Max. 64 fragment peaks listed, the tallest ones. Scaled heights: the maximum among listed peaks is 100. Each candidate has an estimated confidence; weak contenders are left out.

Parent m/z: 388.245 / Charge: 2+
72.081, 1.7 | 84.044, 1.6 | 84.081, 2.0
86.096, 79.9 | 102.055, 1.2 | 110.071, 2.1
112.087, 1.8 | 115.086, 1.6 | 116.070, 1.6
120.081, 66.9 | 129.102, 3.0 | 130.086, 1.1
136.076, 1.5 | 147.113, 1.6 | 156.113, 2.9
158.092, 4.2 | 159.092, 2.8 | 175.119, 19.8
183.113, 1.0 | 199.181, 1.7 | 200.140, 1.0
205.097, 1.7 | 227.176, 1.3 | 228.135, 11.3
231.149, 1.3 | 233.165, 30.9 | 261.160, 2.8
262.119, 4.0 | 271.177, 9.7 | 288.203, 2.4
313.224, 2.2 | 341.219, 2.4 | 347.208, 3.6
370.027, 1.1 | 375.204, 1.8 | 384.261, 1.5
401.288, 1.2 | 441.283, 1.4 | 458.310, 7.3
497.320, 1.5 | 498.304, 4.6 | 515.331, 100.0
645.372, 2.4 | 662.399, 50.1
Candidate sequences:
* LFGGLLR [0.75]
Neutral mass: 774.475 Da
Assigned peaks: 86.096 immonium L/I; 112.087 immonium R-NH3; 120.081 immonium F; 158.092 y1-NH3; 175.119 y1; 199.181 internal LL-CO; 205.097 internal FG; 227.176 internal LL; 228.135 internal GGL; 233.165 a2; 261.160 b2; 262.119 internal FGG; 271.177 y2-NH3; 288.203 y2; 341.219 internal GGLL; 347.208 a4; 375.204 b4; 384.261 y3-NH3; 401.288 y3; 441.283 y4-NH3; 458.310 y4; 498.304 y5-NH3; 515.331 y5; 645.372 y6-NH3; 662.399 y6

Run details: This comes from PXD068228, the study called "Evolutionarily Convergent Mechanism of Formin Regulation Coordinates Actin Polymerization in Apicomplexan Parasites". The sample was taken from Toxoplasma gondii ME49. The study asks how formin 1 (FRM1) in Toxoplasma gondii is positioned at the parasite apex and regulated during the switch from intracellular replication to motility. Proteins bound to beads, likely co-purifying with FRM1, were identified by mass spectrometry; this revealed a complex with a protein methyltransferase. The sample: strain: ME49; extract: in-gel tryptic digest. Digestion: trypsin. Acquisition instrument: Orbitrap Eclipse.